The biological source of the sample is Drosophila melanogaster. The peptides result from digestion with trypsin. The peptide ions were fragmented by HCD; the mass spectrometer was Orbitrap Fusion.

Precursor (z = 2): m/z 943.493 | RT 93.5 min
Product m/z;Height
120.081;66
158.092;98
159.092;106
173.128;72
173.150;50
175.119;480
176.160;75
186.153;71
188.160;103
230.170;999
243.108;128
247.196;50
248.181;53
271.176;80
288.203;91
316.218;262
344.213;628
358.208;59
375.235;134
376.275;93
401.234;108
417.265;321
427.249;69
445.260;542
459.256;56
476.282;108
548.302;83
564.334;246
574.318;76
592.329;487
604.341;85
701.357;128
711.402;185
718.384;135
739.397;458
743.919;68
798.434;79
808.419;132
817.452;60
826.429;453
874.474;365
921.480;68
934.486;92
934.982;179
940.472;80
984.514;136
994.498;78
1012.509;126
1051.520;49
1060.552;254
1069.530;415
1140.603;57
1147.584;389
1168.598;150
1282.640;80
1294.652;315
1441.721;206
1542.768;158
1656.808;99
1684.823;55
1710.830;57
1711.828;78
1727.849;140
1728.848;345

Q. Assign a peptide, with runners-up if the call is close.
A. (tmt)-NTFFSWGVNQTSLR
How sure: 0.99
Lower-ranked matches: none close

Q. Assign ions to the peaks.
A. 175.119 y1, 288.203 y2, 375.235 y3, 476.282 y4, 604.341 y5, 718.384 y6, 817.452 y7, 874.474 y8, 1060.552 y9, 1147.584 y10, 1294.652 y11, 1441.721 y12, 1542.768 y13, 344.213 b1, 445.260 b2, 592.329 b3, 739.397 b4, 826.429 b5, 1012.509 b6, 1069.530 b7, 1168.598 b8, 1282.640 b9, 158.092 y1-NH3, 271.176 y2-NH3, 358.208 y3-NH3, 459.256 y4-NH3, 701.357 y6-NH3, 427.249 b2-H2O, 574.318 b3-H2O, 808.419 b5-H2O, 994.498 b6-H2O, 1051.520 b7-H2O, 316.218 a1, 417.265 a2, 564.334 a3, 711.402 a4, 798.434 a5, 984.514 a6, 1140.603 a8, 934.486 precursor-H2O(2+), 934.982 precursor-NH3(2+), 243.108 int. NQ, 120.081 imm(F), 159.092 imm(W), 230.170 cleaved tag

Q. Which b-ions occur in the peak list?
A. b1, b2, b3, b4, b5, b6, b7, b8 and b9.